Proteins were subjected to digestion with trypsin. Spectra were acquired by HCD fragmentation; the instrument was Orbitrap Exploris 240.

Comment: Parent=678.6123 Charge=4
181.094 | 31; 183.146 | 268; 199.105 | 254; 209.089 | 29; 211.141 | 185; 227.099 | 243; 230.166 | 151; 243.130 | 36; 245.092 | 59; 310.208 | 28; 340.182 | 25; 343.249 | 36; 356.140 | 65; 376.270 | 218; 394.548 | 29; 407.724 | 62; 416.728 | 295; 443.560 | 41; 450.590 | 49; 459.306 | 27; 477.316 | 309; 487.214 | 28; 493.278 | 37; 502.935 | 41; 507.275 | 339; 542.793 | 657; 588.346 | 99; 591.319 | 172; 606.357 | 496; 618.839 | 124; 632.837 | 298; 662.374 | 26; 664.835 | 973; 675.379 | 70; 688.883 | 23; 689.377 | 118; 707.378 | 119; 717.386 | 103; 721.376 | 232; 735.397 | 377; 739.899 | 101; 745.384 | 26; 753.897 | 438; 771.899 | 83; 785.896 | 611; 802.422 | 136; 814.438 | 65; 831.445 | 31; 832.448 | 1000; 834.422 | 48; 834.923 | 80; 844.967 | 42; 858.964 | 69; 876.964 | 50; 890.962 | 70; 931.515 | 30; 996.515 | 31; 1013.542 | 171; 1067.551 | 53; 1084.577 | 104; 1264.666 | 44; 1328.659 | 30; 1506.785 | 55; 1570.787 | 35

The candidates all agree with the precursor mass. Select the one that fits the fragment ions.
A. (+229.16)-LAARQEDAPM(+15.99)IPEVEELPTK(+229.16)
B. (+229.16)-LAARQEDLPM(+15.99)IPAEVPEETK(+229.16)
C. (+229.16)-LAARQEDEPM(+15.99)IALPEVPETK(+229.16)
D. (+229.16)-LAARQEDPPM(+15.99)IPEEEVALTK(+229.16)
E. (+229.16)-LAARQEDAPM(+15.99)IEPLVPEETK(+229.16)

(+229.16)-LAARQEDAPM(+15.99)IEPLVPEETK(+229.16), choice E.

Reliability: high, 99%
Marked peaks:
mz,ion
183.15,PL-CO internal
199.11,EP-CO internal
209.09,EP-H2O internal
211.14,PL internal
227.10,EP internal
230.17,tag ion
243.13,IE internal
245.09,PM(+15.99) internal
310.21,PLV internal
340.18,IEP internal
343.25,b1
356.14,PEE internal
376.27,y1
407.72,y5-H2O(2+)
416.73,y5(2+)
459.31,y2-H2O
477.32,y2
487.21,PM(+15.99)IE internal
507.28,b7(2+)
542.79,b8(2+)
588.35,y3-H2O
591.32,b9(2+)
606.36,y3
664.84,b10(2+)
717.39,y4-H2O
721.38,b11(2+)
735.40,y4
785.90,b12(2+)
814.44,y12(2+)
832.45,y5
834.42,b13(2+)
834.92,b13(2+) isotope
890.96,b14(2+)
931.52,y6
996.52,b7-NH3
1013.54,b7
1067.55,b8-NH3
1084.58,b8
1264.67,b10-CH4SO
1328.66,b10
1506.79,b12-CH4SO
1570.79,b12